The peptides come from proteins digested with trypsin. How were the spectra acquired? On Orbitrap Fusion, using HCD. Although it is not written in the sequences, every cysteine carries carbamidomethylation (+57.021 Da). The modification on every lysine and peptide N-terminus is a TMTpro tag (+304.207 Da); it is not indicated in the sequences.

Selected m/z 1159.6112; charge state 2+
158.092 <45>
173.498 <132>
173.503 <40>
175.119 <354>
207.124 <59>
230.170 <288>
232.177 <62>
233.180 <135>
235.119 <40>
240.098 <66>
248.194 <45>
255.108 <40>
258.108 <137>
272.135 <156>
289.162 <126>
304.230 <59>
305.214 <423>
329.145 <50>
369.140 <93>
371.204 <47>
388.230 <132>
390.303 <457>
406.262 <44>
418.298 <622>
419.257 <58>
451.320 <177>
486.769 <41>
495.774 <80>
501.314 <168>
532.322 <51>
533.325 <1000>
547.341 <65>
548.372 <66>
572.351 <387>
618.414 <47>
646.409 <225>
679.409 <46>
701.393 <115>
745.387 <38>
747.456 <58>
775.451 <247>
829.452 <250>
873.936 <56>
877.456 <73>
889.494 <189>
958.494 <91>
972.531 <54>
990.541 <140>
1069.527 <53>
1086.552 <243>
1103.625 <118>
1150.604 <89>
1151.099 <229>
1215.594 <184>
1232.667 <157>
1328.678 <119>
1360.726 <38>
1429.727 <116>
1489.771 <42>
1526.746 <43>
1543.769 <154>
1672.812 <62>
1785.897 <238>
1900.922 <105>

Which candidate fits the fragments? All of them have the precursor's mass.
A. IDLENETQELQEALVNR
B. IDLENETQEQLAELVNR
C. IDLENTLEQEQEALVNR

Choose C, IDLENTLEQEQEALVNR.

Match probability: 0.99
Peaks accounted for:
158.092  y1-NH3
175.119  y1
240.098  EQ-H2O internal
258.108  EQ internal
272.135  y2-NH3
289.162  y2
305.214  cleaved tag
329.145  QEA internal
371.204  y3-NH3
388.230  y3
390.303  a1
418.298  b1
501.314  y4
533.325  b2
572.351  y5
618.414  a3
646.409  b3
701.393  y6
747.456  a4
775.451  b4
829.452  y7
889.494  b5
958.494  y8
972.531  b6-H2O
990.541  b6
1069.527  y9-NH3
1086.552  y9
1103.625  b7
1150.604  precursor-H2O++
1151.099  precursor-NH3++
1215.594  y10
1232.667  b8
1328.678  y11
1360.726  b9
1429.727  y12
1489.771  b10
1526.746  y13-NH3
1543.769  y13
1672.812  y14
1785.897  y15
1900.922  y16